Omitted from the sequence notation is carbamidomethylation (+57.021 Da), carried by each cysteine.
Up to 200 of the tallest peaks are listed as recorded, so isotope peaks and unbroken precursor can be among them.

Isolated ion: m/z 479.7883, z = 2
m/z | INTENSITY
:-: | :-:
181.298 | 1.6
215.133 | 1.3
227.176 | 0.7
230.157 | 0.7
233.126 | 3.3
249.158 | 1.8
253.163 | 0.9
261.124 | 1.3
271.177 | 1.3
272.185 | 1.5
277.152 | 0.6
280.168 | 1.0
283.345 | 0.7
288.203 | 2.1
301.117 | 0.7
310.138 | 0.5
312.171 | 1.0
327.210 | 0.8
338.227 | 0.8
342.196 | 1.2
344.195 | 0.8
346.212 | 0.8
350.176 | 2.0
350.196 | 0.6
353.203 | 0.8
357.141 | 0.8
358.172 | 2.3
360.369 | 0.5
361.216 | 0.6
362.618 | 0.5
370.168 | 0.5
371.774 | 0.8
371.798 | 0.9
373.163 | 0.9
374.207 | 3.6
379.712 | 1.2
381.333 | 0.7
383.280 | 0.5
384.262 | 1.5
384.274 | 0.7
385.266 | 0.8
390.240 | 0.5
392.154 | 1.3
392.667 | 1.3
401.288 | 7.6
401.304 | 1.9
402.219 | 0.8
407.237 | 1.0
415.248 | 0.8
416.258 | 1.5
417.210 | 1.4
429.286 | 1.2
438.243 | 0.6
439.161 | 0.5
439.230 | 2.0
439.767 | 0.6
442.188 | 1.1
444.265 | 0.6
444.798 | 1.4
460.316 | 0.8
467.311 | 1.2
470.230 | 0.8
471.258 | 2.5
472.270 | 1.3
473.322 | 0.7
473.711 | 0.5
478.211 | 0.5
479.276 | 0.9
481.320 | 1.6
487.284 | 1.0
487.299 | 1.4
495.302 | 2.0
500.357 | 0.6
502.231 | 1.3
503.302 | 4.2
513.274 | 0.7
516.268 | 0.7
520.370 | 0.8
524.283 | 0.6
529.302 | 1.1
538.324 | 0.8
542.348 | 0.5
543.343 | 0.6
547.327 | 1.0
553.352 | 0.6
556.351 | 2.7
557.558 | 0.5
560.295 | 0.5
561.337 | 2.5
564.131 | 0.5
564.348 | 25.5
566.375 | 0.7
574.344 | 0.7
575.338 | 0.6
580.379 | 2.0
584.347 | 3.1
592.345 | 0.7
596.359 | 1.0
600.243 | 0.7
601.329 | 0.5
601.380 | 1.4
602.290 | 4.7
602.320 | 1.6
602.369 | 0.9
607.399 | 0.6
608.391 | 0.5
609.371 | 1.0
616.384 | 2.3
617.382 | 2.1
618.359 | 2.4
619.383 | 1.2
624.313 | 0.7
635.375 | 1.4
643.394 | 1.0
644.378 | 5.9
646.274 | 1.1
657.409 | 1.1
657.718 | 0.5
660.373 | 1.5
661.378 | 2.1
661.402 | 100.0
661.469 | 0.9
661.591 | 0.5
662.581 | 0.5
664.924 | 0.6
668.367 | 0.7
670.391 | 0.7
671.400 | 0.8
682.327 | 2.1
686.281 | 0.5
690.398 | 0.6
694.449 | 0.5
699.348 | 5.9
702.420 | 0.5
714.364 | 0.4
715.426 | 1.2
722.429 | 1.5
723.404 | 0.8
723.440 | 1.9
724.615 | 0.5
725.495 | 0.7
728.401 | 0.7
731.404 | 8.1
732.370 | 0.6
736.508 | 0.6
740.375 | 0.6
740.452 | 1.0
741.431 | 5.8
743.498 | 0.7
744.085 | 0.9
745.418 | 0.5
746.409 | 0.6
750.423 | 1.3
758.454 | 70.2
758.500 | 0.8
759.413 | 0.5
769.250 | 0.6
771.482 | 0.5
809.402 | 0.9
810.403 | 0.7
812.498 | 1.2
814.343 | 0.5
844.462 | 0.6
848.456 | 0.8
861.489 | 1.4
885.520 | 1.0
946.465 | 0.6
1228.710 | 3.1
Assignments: [(227.176, "internal II"), (233.126, "internal PY-CO"), (249.158, "internal YI-CO"), (261.124, "internal PY"), (271.177, "y2-NH3+"), (277.152, "internal YI"), (280.168, "b3-H2O+"), (288.203, "y2+"), (374.207, "internal PYI"), (384.262, "y3-NH3+"), (385.266, "y3-NH3+ isotope"), (390.240, "internal YII"), (401.288, "y3+"), (471.258, "internal LPPY"), (547.327, "y4-NH3+"), (564.348, "y4+"), (584.347, "internal PPYII"), (644.378, "y5-NH3+"), (661.402, "y5+"), (741.431, "y6-NH3+"), (758.454, "y6+")]
Suggested sequence: SLPPYIIR
Match probability: 99%
Formula: C46H75N11O11
Error: -2.8 ppm
Bonds covered: 5 of 7
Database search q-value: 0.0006
From protein: Single-stranded TG1-3 DNA-binding protein (tcg1, Q9HEQ9)
Protein positions: 240-247
Taxon: Schizosaccharomyces pombe
Measured neutral mass: 957.562 Da

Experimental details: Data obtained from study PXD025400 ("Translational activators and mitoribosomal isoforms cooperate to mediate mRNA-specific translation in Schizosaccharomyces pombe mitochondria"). Species of origin: Schizosaccharomyces pombe 927. enzyme=trypsin. Which instrument? timsTOF Pro.